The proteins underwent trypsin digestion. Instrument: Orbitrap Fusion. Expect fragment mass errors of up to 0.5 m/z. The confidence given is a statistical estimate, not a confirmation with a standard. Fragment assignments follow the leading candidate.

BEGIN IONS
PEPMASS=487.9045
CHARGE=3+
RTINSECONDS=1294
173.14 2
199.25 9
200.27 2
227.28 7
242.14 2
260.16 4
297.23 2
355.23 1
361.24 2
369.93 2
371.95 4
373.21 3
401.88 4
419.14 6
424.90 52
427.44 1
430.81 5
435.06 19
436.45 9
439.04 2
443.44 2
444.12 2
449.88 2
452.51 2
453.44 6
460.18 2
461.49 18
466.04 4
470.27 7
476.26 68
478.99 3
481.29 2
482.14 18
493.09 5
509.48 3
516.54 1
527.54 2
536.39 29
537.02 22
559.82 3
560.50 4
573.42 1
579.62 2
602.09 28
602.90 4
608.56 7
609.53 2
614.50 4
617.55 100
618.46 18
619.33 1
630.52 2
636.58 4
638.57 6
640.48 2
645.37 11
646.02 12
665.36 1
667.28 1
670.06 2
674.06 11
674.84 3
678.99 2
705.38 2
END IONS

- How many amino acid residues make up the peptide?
  A total of 13 residues.

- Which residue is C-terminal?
  It is arginine (R).

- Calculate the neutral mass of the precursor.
  1460.692 Da, obtained as 3 × (m/z − 1.00728).

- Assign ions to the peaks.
  y6++ = 371.95, y7++ = 436.45, y9++ = 536.39, y10++ = 602.09, y11++ = 645.37, y12++ = 674.06, b3 = 260.16, b4-H2O = 373.21, b8++ or y11-H2O+++ = 424.90, prec-H2O+++ = 482.14

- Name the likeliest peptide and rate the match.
  1. DGSMSLEEVNKPR: 99%

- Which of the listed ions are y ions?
  y6, y7, y9, y10, y11 and y12.